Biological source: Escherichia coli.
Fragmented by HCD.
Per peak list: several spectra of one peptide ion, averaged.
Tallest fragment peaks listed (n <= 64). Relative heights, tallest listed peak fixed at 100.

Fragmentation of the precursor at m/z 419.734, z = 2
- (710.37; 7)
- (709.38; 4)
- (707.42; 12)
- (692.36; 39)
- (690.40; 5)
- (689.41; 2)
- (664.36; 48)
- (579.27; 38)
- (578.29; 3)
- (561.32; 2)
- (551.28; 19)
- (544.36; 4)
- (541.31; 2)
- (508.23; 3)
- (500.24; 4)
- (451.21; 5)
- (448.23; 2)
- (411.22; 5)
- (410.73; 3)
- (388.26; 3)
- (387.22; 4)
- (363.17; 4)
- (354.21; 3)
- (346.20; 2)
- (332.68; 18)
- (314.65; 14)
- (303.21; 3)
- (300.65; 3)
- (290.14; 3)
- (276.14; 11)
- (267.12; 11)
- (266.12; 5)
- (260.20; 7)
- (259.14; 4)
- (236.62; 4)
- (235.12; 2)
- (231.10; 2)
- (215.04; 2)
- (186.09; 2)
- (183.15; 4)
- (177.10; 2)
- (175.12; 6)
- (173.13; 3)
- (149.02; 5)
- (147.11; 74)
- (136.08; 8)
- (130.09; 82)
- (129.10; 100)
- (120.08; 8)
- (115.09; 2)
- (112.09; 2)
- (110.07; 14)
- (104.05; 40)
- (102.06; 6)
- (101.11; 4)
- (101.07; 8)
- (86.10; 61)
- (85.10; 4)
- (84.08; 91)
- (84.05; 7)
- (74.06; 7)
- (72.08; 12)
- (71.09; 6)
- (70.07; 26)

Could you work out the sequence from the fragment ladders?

The precursor appears at m/z 419.734 with charge 2+; its neutral mass is 837.453 Da.

Take water plus a proton (19.018) as the start and read the y series from the C-terminus:
y1 147.11: +128.09 = K
y2 260.20: +113.09 = L/I
y 388.26: +128.06 = a gap consistent with Q, or A + G
y 544.36: +156.10 = R
y 707.42: +163.06 = Y
From the last y ion to the intact peptide (MH+): 131.04 = M

b-ion ladder, read starting at the N-terminus, from a single proton (1.007):
b 451.21: +450.20 = an open gap
b 508.23: +57.02 = G
b 579.27: +71.04 = A
b 692.36: +113.09 = L/I
How far from the last b ion to MH+ minus water? 128.09 = K

The spectrum is assigned to MYRGALK, calculated mass 837.453 Da. The steps do not tell L from I, so the letters chosen there are not shown by the ladders.

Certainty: very high, 99%
Assignments:
y1 147.11
y2 260.20
y4 388.26
y5 544.36
y6 707.42
y6++ 354.21
b3 451.21
b4 508.23
b5 579.27
b5++ 290.14
b6 692.36
y1-H2O 129.10
y1-NH3 130.09
y6-NH3 690.40
a2 267.12
a5 551.28
a6 664.36
precursor-H2O++ 410.73
precursor-NH3++ 411.22
int. YRGA 448.23
K-NH3 immonium 84.08
L/I immonium 86.10
K immonium 101.11
M immonium 104.05
R-NH3 immonium 112.09
Y immonium 136.08